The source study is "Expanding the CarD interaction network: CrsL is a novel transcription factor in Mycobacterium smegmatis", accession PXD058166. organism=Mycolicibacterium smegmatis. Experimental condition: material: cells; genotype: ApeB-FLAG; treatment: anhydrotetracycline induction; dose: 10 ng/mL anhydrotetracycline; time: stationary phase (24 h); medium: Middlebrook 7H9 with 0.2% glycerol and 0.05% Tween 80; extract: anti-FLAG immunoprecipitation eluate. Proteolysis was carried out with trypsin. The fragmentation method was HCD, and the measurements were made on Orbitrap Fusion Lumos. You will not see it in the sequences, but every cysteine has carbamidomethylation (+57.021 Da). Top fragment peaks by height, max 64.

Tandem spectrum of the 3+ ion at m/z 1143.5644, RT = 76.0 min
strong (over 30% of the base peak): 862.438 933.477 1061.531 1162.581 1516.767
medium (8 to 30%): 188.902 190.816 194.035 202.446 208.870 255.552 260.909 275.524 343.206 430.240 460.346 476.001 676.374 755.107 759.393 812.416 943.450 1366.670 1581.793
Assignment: AGVDAADVLGFDLMTHDLAPSAVTGAAGEFVSAPR
Assignment confidence: 0.90
Intensity explained: 59% | Cleavages seen: 9 of 34 | Residues whose order the peaks leave open: A1-L9, G10-A19, P20-V23, G25-A26, G28-E29, F30-V31, A33-R35
What each peak is:
343.21	y3
430.24	y4
676.37	y6
812.42	b9
862.44	y8
933.48	y9
1061.53	y11
1162.58	y12
1516.77	y16